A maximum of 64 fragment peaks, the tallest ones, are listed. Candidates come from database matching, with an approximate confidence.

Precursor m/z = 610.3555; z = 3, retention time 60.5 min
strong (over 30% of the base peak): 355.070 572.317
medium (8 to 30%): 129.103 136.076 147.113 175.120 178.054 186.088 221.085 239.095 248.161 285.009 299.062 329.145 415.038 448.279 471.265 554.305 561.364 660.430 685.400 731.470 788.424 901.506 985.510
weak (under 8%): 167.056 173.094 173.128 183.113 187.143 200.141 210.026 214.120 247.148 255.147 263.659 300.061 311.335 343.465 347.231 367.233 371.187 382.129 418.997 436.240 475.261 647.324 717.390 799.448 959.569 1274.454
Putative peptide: RSINTLNADLAVITVTK
Confidence in the match: 0.99
Modified residues: none | Calculated mass: 1828.0418 Da | Precursor error: +1.6 ppm | Explained intensity: 35% | Bonds covered: 13 of 16
Ion assignments: 129.103 y1-H2O | 147.113 y1 | 248.161 y2 | 347.231 y3 | 448.279 y4 | 471.265 b4 | 554.305 b5-H2O | 561.364 y5 | 572.317 b5 | 660.430 y6 | 685.400 b6 | 731.470 y7 | 799.448 b7 | 959.569 y9 | 985.510 b9

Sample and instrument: This sample is of Coriolopsis gallica origin. Recorded for this sample: strain: CLBE55 (BRFM 3473); material: culture supernatant (secretome); medium: M7 medium with 300 µM CuSO4. The protease used was trypsin. MS/MS acquired on Q Exactive HF.